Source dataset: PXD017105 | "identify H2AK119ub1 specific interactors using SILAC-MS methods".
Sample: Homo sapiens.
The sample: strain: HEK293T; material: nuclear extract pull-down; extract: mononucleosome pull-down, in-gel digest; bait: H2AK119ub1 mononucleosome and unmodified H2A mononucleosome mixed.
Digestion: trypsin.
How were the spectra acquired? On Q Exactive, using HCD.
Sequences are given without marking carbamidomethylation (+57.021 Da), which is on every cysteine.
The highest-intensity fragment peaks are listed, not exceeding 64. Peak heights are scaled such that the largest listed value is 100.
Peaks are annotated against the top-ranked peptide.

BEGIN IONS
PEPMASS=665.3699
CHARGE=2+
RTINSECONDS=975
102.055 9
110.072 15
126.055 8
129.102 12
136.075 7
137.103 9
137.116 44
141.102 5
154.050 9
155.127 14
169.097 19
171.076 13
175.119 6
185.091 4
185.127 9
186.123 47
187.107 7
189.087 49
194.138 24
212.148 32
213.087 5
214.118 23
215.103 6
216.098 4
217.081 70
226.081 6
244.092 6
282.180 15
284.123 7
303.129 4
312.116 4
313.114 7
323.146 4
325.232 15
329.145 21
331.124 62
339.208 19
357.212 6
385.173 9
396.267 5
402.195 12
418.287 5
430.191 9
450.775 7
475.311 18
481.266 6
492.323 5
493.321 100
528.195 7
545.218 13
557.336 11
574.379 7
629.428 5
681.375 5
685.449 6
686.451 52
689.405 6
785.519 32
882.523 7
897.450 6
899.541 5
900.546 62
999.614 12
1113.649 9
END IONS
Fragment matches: y1 at 155.127 | y2 at 212.148 | y3 at 325.232 | y4 at 396.267 | y5 at 493.321 | y6 at 629.428 | y7 at 686.451 | y8 at 785.519 | y9 at 900.546 | y9^2+ at 450.775 | y10 at 999.614 | y11 at 1113.649 | y11^2+ at 557.336 | b2 at 217.081 | b3 at 331.124 | b4 at 430.191 | b5 at 545.218 | y1-H2O at 137.116 | y2-H2O at 194.138 | b3-H2O at 313.114 | b5-NH3 at 528.195 | a2 at 189.087 | a3 at 303.129 | a4 at 402.195 | int. PA-CO at 141.102 | int. PA at 169.097 | int. AL at 185.127 | int. NV-CO at 186.123 | int. VD-CO at 187.107 | int. NV at 214.118 | int. VD at 215.103 | int. EN-CO at 216.098 | int. EN-H2O at 226.081 | int. EN at 244.092 | int. PAL at 282.180 | int. NVD at 329.145 | int. K[+8.0142]PAL at 418.287 | imm(E) at 102.055
Sequence: SENVDVGK[+8.0142]PALGK[+8.0142]
Posterior probability: 0.99
Theoretical neutral mass: 1328.7271 Da
Error: -1.4 ppm
Share of listed intensity explained: 80%
Protein's organism: Homo sapiens
Measured neutral mass: 1328.725 Da